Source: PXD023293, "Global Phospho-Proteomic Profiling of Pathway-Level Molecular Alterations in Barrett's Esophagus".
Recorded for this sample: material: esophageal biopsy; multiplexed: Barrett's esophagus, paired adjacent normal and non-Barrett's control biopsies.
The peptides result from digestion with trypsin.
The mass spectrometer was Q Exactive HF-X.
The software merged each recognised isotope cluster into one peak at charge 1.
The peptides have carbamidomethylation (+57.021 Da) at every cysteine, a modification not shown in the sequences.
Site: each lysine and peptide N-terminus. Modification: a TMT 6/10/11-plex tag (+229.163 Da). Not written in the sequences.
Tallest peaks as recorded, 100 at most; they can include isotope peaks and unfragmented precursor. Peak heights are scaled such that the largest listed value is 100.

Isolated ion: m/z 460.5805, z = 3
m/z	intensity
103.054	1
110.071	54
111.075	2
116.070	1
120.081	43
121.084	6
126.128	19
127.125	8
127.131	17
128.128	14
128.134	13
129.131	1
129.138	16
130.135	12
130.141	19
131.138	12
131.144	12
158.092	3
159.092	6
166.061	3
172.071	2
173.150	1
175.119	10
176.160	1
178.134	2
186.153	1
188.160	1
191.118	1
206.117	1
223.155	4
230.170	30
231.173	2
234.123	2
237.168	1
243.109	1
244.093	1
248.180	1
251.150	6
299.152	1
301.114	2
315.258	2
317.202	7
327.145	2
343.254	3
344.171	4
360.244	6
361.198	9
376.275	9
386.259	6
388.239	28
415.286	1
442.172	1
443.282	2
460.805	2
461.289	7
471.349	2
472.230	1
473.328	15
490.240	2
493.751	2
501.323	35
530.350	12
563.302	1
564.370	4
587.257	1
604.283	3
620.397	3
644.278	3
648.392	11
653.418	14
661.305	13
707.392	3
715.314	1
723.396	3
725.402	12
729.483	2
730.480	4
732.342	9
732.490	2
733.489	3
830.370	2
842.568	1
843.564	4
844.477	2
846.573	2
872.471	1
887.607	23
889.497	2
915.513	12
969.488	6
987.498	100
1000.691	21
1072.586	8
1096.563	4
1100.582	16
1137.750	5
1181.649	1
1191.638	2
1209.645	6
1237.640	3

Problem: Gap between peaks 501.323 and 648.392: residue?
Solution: Gap: 147.069 | Match: phenylalanine (F) | Residue mass: 147.068

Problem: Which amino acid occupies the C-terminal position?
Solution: It is arginine (R).

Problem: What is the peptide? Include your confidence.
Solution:
1. SALFAGNEWR 0.99

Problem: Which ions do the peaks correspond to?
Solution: y1 +R = 175.119 | y2 +W = 361.198 | y3 +E = 490.240 | y4 +N = 604.283 | y5 +G = 661.305 | y6 +A = 732.342 | b1 +S = 317.202 | b2 +A = 388.239 | b3 +L = 501.323 | b4 +F = 648.392 | y1-NH3 = 158.092 | y2-NH3 = 344.171 | y3-H2O = 472.230 | y4-NH3 = 587.257 | y5-NH3 = 644.278 | y6-NH3 = 715.314 | a2 = 360.244 | a3 = 473.328 | a4 = 620.397 | AGN internal = 243.109 | GNE internal = 301.114 | imm(F) = 120.081 | imm(W) = 159.092 | tag ion = 230.170 | tag reporter = 126.128 | tag reporter = 127.125 | tag reporter = 127.131 | tag reporter = 128.128 | tag reporter = 128.134 | tag reporter = 129.131 | tag reporter = 129.138 | tag reporter = 130.135 | tag reporter = 130.141 | tag reporter = 131.138 | tag reporter = 131.144 | imm(F) isotope = 121.084 | tag ion isotope = 231.173

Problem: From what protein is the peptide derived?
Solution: Tripartite motif-containing protein 29 (TRIM29, Q14134), residues 67 to 76.

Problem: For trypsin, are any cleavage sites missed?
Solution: Zero.

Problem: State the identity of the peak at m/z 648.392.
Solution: Peak m/z 648.392 -> b4: the first 4 residues (SALF), charge 1+.

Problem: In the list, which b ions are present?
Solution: b1, b2, b3 and b4.